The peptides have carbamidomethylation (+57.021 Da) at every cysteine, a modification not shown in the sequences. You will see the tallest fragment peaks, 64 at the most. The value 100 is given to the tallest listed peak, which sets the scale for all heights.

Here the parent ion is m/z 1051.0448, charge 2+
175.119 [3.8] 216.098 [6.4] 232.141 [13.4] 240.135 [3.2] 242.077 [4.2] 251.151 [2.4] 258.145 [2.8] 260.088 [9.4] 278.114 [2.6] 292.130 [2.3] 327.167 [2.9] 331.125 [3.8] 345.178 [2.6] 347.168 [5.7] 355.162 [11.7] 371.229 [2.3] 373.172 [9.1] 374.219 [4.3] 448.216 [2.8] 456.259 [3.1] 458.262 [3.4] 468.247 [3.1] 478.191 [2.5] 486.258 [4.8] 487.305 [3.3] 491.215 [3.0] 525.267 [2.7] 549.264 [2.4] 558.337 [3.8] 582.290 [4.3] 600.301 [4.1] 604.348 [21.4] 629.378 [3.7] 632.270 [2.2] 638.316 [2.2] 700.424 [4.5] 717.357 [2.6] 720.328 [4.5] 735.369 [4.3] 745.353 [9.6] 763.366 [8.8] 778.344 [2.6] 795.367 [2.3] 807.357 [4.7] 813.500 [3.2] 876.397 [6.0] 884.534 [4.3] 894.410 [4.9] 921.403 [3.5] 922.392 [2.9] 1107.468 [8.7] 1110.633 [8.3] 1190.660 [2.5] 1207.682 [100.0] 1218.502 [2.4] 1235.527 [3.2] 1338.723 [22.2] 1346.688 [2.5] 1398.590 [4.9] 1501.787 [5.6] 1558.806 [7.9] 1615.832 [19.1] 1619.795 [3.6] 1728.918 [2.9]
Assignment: DGSLLGGYMPPEALAAALAQR
Estimated probability: 99%
Modified residues: none
Calculated monoisotopic mass: 2100.0674 Da
Share of listed intensity explained: 75%
Backbone bonds with an ion: 15 of 20
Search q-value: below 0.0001
Organism: Photorhabdus laumondii
Labelled peaks: y1 175.119 | int(GSL-18) 240.135 | b3-18 242.077 | int(GSL) 258.145 | b3 260.088 | int(GGY) 278.114 | a4 345.178 | b4-18 355.162 | int(GSLL) 371.229 | b4 373.172 | y3 374.219 | a5 458.262 | b5-18 468.247 | b5 486.258 | y4 487.305 | b6-18 525.267 | y5 558.337 | b7-18 582.290 | b7 600.301 | y12(2+) 604.348 | y6 629.378 | a8 735.369 | b8-18 745.353 | b8 763.366 | y8 813.500 | b9-18 876.397 | y9 884.534 | b9 894.410 | y11 1110.633 | y12-17 1190.660 | y12 1207.682 | y13 1338.723 | y14 1501.787 | y15 1558.806 | y16 1615.832 | y17 1728.918

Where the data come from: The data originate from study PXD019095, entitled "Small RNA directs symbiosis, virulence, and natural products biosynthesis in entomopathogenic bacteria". Sample source (organism): Photorhabdus laumondii. Cleaved with trypsin. The mass spectrometer was Q Exactive.